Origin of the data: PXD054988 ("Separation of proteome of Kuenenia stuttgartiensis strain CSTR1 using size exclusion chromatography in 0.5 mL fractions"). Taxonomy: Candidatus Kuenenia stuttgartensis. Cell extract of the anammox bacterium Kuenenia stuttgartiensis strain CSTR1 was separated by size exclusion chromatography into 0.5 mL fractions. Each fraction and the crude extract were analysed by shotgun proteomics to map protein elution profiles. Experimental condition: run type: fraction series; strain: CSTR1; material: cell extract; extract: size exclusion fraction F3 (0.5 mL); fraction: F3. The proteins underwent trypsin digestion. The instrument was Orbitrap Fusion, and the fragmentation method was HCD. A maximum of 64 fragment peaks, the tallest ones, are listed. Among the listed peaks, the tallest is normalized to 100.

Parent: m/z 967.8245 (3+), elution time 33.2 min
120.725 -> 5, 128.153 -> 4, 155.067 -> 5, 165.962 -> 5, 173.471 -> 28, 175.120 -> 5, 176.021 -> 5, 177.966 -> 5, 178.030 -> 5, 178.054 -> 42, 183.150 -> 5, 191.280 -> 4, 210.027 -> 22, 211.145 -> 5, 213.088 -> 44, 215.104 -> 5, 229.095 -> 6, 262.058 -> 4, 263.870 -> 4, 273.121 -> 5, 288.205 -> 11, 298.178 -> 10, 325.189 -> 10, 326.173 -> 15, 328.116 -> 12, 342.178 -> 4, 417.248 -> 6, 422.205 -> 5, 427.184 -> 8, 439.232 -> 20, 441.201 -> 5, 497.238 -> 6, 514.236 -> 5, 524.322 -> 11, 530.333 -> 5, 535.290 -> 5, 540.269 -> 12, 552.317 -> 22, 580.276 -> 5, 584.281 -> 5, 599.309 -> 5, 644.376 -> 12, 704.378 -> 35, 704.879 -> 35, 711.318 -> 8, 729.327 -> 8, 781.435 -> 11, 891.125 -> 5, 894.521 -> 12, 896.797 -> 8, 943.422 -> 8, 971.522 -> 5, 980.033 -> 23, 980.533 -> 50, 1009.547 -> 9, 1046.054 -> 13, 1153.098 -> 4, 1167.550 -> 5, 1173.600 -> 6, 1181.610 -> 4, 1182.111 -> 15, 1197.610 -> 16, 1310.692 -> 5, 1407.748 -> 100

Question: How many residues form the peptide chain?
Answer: Residue count: 26.

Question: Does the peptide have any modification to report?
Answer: No, nothing to report.

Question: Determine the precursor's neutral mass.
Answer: Mass (neutral) 2900.452 Da, computed as (m/z − 1.00728) × 3.

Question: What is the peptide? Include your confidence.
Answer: VDPDIGNTMPLNNIPLGMDLHNIELR
Probability: 99%
Next best: -

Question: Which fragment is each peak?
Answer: 175.120 y1, 215.104 b2, 273.121 internal GNT, 288.205 y2, 325.189 internal PLN, 326.173 internal PDI, 328.116 internal DPD, 342.178 internal LNN, 417.248 y3, 427.184 b4, 439.232 internal PLNN, 441.201 internal DPDI, 497.238 internal PDIGN, 514.236 internal PLGMD, 530.333 y4, 540.269 b5, 552.317 internal PLNNI, 599.309 y10^2, 644.376 y5, 704.378 y12^2, 704.879 y12^2 isotope, 781.435 y6, 894.521 y7, 943.422 b9, 971.522 y17-17^2, 980.033 y17^2, 980.533 y17^2 isotope, 1009.547 y8, 1153.098 y20^2, 1181.610 y21^2, 1197.610 y10, 1310.692 y11, 1407.748 y12

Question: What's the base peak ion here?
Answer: Assignment for m/z 1407.748: y12, i.e. the last 12 residues (PLGMDLHNIELR), charge 1+.